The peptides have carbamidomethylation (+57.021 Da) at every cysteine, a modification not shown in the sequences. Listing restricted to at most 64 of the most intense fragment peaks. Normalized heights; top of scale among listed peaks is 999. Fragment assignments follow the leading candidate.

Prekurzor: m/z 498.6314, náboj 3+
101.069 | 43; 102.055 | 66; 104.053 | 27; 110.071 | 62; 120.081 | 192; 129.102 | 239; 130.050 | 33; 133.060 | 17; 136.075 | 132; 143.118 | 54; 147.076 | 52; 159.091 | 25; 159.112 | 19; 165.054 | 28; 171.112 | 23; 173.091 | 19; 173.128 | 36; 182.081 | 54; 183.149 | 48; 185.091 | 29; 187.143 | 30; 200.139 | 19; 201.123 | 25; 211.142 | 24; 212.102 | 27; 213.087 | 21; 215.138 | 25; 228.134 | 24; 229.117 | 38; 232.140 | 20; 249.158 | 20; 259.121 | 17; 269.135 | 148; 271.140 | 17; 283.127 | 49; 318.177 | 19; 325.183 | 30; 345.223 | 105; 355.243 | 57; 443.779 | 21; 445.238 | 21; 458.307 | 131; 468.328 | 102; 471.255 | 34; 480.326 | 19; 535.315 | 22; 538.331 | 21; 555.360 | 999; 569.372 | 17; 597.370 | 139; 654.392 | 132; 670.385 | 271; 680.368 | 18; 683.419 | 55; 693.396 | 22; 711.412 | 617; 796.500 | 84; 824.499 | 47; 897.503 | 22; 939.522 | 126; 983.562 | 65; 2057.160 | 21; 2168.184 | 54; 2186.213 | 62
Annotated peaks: 555.360 [y5+], 711.412 [b7+], 670.385 [y6+], 120.081 [b2-NH3++], 597.370 [b5+], 654.392 [b6+], 458.307 [y4+], 939.522 [b9+], 345.223 [y3+], 468.328 [b4+], 796.500 [a8+], 102.055 [Imm-E], 355.243 [b3+], 683.419 [a7+], 143.118 [int(GI-CO)], 183.149 [int(PI-CO)], 824.499 [b8+], 229.117 [int(ID)], 185.091 [int(DP-CO)], 201.123 [int(ID-CO)], 211.142 [int(PI)], 228.134 [int(GGI)], 171.112 [int(GI)], 897.503 [y9+], 693.396 [b7-H2O+], 538.331 [y5-NH3+], 213.087 [int(DP)], 232.140 [y2+], 480.326 [int(PILR)], 569.372 [a5+]
Best match: RVVLEGGIDPILRG
Confidence: very high
Mods: none | Theoretical neutral mass: 1492.8726 Da | Error: -0.1 ppm | Intensity explained: 70% | Backbone bonds with an ion: 10 of 13 | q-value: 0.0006 | Protein: Myeloperoxidase (Mpo, P11247) | Protein positions: 510-523 | Species: Mus musculus | Neutral mass: 1492.872 Da

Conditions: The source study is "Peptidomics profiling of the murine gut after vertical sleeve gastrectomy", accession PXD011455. The biological material was derived from Mus musculus. Sample conditions: extract: 80% acetonitrile supernatant, HLB solid phase extraction, reduced and alkylated peptides. The analysis was done without digesting the sample with a protease. Spectra were acquired on Q Exactive.